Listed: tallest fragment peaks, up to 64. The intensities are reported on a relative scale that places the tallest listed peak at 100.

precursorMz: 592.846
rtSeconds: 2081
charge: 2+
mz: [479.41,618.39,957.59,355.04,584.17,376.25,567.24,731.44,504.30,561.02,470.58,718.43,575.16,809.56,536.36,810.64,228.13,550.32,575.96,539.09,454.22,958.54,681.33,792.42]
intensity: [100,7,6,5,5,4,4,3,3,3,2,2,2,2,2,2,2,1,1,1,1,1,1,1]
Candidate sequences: {"INPELNQK(tmt)": "99%"}
Mods: a TMT 6/10/11-plex tag on K8; Share of listed intensity explained: 83%; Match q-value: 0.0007; Neutral mass: 1183.677 Da; Order taken from the database: I1-N2, P3-E4
Fragment annotation:
479.41 → y(6)++
618.39 → y(3)+
957.59 → y(6)+
376.25 → y(1)+
567.24 → b(5)+
731.44 → y(4)+
504.30 → y(2)+
228.13 → b(2)+
550.32 → b(5)-NH3+
454.22 → b(4)+
958.54 → y(6)+ isotope
681.33 → b(6)+
792.42 → b(7)-NH3+

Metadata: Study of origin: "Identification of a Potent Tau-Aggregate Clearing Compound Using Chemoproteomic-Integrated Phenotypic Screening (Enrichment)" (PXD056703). Source organism: Homo sapiens. Sample details: strain: SH-SY5Y; material: cell lysate; extract: streptavidin enrichment of probe-labelled proteins. Digestion: trypsin. Fragmentation: CID; instrument: Orbitrap Fusion Lumos. Fragment masses are of low resolution, good to about 0.5 m/z.